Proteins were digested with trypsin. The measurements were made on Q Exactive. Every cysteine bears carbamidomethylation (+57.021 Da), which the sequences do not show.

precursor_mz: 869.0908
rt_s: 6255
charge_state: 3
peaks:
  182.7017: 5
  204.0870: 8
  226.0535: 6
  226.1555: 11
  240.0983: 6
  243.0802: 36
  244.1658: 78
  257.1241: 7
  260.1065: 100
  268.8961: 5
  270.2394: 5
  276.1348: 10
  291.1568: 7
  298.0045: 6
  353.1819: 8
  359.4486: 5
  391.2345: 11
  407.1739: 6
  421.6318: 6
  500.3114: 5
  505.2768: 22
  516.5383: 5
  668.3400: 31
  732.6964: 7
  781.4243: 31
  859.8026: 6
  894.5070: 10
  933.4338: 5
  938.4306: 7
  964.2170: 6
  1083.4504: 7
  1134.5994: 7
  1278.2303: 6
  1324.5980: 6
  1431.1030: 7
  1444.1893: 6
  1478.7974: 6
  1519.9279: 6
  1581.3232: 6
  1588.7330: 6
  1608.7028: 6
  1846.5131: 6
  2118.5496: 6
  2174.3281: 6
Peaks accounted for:
244.1658 → y2
391.2345 → y3
505.2768 → y4
668.3400 → y5
781.4243 → y6
894.5070 → y7
1478.7974 → y12
260.1065 → b2
407.1739 → b3
226.1555 → y2-H2O
243.0802 → b2-NH3
257.1241 → internal-QQ
276.1348 → internal-QF
Call: MQFQEYYHNTIQQLLYNFPK
Confidence: high
Modifications: none | Mass error: +1.3 ppm | Share of listed intensity explained: 65% | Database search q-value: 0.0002 | Order not fixed by the main ion series: M1-Q2, Q4-H8, N9-Q13, P19-K20